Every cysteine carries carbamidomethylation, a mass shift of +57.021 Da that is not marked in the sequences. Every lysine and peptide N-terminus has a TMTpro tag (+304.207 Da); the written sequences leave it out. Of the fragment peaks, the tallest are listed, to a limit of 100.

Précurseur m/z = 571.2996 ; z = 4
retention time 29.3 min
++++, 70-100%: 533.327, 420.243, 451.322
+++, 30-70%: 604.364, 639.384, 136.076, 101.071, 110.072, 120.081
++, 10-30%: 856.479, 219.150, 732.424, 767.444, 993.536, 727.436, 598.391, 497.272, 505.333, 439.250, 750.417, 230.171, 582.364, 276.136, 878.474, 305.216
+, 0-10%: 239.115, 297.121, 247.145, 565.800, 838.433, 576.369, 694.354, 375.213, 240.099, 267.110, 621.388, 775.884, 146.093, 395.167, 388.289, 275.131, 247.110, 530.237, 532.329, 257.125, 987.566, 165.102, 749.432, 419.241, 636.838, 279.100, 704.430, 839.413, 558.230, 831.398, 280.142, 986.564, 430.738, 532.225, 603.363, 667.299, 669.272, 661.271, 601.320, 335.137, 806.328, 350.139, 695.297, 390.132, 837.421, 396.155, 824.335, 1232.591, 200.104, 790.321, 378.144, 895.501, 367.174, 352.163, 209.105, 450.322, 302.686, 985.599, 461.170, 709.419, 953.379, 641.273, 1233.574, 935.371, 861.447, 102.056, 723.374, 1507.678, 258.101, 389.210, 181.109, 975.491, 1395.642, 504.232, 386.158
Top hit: DLAQYDAAHHEEFK
Est. probability: 0.99
Modifications: only the fixed ones; Error: +3.0 ppm; Matched intensity: 65%
Ion assignments:
m/z 451.322: y1
m/z 598.391: y2
m/z 727.436: y3
m/z 856.479: y4
m/z 993.536: y5
m/z 497.272: y5²⁺
m/z 565.800: y6²⁺
m/z 601.320: y7²⁺
m/z 636.838: y8²⁺
m/z 694.354: y9²⁺
m/z 775.884: y10²⁺
m/z 420.243: b1
m/z 533.327: b2
m/z 604.364: b3
m/z 732.424: b4
m/z 709.419: y3-H2O
m/z 831.398: y11-NH3²⁺
m/z 505.333: a2
m/z 576.369: a3
m/z 704.430: a4
m/z 181.109: int. AH-CO
m/z 200.104: int. AQ
m/z 209.105: int. AH
m/z 239.115: int. HE-CO
m/z 267.110: int. HE
m/z 279.100: int. YD
m/z 280.142: int. AAH
m/z 350.139: int. YDA
m/z 378.144: int. HEE-H2O
m/z 395.167: int. DAAH
m/z 396.155: int. HEE
m/z 101.071: imm. Q
m/z 102.056: imm. E
m/z 110.072: imm. H
m/z 120.081: imm. F
m/z 136.076: imm. Y
m/z 305.216: tag ion

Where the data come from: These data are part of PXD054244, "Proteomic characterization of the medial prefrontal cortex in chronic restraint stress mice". Origin (species): Mus musculus. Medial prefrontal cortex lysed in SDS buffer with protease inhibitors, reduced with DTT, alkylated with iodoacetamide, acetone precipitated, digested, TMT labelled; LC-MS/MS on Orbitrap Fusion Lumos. Sample conditions: material: medial prefrontal cortex. Proteins were cut into peptides with trypsin. Analysis was carried out on Orbitrap Fusion Lumos.